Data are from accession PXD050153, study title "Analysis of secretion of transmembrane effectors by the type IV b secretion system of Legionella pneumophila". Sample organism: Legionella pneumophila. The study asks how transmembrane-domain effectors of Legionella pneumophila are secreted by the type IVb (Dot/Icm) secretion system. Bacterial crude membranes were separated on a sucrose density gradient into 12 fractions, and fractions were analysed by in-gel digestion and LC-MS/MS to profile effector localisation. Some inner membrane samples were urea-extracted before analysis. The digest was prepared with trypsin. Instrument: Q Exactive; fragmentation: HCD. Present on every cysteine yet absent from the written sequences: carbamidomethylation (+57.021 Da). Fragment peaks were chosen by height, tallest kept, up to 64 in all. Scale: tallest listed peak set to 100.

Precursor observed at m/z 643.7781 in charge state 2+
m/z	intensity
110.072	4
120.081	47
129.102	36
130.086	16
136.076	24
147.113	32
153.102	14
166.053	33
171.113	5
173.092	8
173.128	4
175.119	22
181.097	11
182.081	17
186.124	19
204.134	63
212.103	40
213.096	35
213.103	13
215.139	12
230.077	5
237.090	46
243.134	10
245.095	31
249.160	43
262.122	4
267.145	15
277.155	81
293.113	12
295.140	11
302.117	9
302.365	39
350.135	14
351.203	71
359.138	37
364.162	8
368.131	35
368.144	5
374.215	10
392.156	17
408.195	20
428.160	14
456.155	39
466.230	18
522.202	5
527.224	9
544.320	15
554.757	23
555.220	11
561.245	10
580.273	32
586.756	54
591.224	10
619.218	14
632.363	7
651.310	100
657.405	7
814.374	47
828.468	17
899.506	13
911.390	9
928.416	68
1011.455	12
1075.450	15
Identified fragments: {"imm(F)": 120.081, "y1-18": 129.102, "y1-17": 130.086, "imm(Y)": 136.076, "y1": 147.113, "y2-18": 186.124, "y2": 204.134, "b3": 212.103, "int ND": 230.077, "int PM[Oxidation]": 245.095, "b4-64": 295.140, "int GPM[Oxidation]": 302.117, "y3": 351.203, "b4": 359.138, "b5-17": 456.155, "y4": 466.230, "int PM[Oxidation]NY": 522.202, "y10-64(2+)": 554.757, "y5": 580.273, "y10(2+)": 586.756, "b6-17": 619.218, "y6": 651.310, "y7": 814.374, "y8-17": 911.390, "y8": 928.416, "y9-64": 1011.455, "y9": 1075.450}
Peptide matches:
  GGPM[Oxidation]NYANDFGK: 0.99
Mods: oxidation on M4 | Molecular formula: C55H79N15O19S | Intensity explained: 57% | Bond coverage: 10 of 11 | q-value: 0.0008 | Neutral mass: 1285.542 Da | Residues the ladder does not order: none